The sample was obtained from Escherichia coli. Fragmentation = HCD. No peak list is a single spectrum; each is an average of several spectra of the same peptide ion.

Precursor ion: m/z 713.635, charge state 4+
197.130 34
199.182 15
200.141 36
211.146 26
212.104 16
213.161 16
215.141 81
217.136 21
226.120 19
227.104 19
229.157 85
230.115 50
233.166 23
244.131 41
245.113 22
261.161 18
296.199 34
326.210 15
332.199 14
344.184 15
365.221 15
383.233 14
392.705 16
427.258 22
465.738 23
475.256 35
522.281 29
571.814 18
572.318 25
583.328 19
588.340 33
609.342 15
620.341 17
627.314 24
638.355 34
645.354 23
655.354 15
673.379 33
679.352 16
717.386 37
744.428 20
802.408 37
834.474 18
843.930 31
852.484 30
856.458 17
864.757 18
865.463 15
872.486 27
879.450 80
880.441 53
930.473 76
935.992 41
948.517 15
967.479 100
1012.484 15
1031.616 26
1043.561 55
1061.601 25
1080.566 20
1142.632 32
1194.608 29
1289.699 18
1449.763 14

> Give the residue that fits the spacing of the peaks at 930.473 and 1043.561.
A residue mass of 113.084, that of leucine or isoleucine (L/I), matches the observed gap of 113.088.

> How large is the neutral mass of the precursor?
In daltons, 2850.511, from (m/z − 1.00728) × 4.

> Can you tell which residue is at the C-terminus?
K = lysine.

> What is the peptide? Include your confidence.
TRVTNTEQLVFIAALNISYELAQEK
Certainty: 99%
Alternative assignments: none close

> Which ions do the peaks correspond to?
* 332.199 = internal FIA
* 392.705 = b7-H2O 2+
* 465.738 = b8 2+
* 475.256 = y4
* 522.281 = b9 2+
* 571.814 = b10 2+
* 572.318 = b5
* 588.340 = y5
* 645.354 = b11 2+
* 655.354 = b6-H2O
* 673.379 = b6
* 717.386 = y6
* 802.408 = b7
* 880.441 = y7
* 930.473 = b8
* 967.479 = y8
* 1043.561 = b9
* 1080.566 = y9
* 1142.632 = b10
* 1194.608 = y10
* 1289.699 = b11
* 1449.763 = y13